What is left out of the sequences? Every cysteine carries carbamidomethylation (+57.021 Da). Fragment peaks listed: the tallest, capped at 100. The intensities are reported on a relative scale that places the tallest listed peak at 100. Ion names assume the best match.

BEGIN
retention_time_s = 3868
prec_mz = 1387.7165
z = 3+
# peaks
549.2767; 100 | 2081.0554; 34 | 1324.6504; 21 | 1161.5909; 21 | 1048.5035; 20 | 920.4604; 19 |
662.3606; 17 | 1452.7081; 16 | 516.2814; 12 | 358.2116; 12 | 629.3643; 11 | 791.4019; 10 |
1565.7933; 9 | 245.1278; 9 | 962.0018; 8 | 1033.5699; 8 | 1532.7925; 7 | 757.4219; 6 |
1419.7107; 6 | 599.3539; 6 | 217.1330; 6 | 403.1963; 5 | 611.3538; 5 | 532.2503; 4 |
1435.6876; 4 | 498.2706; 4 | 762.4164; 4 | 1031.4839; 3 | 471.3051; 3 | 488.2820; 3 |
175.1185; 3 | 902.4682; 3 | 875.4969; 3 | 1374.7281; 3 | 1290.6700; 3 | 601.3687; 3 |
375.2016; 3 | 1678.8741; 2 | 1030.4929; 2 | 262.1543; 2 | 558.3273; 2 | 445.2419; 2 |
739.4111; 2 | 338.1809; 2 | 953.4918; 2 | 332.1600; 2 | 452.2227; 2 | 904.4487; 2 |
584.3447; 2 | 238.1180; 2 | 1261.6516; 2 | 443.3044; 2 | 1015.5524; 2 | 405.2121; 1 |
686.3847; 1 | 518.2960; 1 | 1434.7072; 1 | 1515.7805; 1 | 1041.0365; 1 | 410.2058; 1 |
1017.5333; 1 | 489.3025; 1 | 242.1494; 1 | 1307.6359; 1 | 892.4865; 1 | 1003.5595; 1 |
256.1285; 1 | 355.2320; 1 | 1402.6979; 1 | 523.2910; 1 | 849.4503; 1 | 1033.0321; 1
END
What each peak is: 2081.06: p++, 791.40: b13++, 532.25: y4-H2O, 1435.69: y11-H2O, 1031.48: y8-H2O, 175.12: y1, 1290.67: y21++, 338.18: y2, 953.49: b16-H2O++, 452.22: y7-H2O++, 1307.64: y10-H2O, 1033.03: y17-NH3++
Proposed peptide: [Carbamyl]-HQKEIQGFFNIPVDNLRASPFLLQYIQEEIPDYR, about even
Neutral mass: 4160.128 Da

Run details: Derived from Homo sapiens. Fragmentation used: HCD.